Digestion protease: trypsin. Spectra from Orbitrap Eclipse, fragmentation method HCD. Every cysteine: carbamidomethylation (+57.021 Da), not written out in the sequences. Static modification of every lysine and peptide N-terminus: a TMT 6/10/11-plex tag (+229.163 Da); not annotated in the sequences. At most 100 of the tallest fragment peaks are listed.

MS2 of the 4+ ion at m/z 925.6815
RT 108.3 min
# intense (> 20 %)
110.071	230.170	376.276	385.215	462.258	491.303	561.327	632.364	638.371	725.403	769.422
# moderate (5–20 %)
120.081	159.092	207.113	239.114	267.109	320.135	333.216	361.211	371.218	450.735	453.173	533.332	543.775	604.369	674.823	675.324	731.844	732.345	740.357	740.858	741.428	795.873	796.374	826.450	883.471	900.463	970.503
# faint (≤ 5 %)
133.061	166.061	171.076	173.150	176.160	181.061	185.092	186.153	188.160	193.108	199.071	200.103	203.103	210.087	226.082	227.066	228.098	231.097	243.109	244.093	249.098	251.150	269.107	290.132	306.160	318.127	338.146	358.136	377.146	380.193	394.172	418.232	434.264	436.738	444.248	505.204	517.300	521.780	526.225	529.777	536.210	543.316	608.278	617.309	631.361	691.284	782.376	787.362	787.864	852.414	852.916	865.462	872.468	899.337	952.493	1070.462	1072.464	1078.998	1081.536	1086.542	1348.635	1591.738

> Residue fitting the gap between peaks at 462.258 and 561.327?
Taking the difference yields 99.069, in agreement with valine (V), residue mass 99.068.

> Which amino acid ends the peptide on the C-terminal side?
Residue: lysine (K).

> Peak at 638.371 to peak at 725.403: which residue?
With a residue mass of 87.032, serine (S) matches the gap of 87.032.

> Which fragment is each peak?
110.071: Imm-H, 120.081: Imm-F, 159.092: Imm-W, 185.092: internal TT-H2O, 203.103: internal TT, 230.170: intact tag, 231.097: internal TE, 239.114: internal HE-CO, 243.109: internal NQ, 244.093: internal DQ, 249.098: internal HE-H2O, 251.150: internal IH, 267.109: internal HE, 269.107: internal HM, 290.132: internal MW-CO, 318.127: internal MW, 320.135: internal HEA-H2O, 333.216: a1, 338.146: internal HEA, 358.136: internal DNQ, 361.211: b1, 376.276: y1, 377.146: internal FDN, 380.193: internal IHE, 385.215: b5²⁺, 434.264: a2, 444.248: b2-H2O, 450.735: b6²⁺, 453.173: internal HEAD, 462.258: b2, 491.303: y2, 505.204: internal FDNQ, 526.225: internal AHMW, 533.332: a3, 543.316: b3-H2O, 543.775: b7²⁺, 561.327: b3, 604.369: a4, 617.309: b8²⁺, 632.364: b4, 638.371: y3, 674.823: b9²⁺, 675.324: b9²⁺ M+1, 725.403: y4, 731.844: b10²⁺, 732.345: b10²⁺ M+1, 741.428: a5, 769.422: b5, 787.362: b11-NH3²⁺, 787.864: b11-NH3²⁺ M+1, 795.873: b11²⁺, 796.374: b11²⁺ M+1, 826.450: y5, 852.414: b12²⁺, 852.916: b12²⁺ M+1, 865.462: y6-H2O, 872.468: a6, 883.471: y6, 900.463: b6, 952.493: y7-H2O, 970.503: y7, 1081.536: y8-NH3, 1086.542: b7, 1348.635: b9

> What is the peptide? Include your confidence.
MTVAHMWFDNQIHEADTTEDQSGTSFDK - 0.99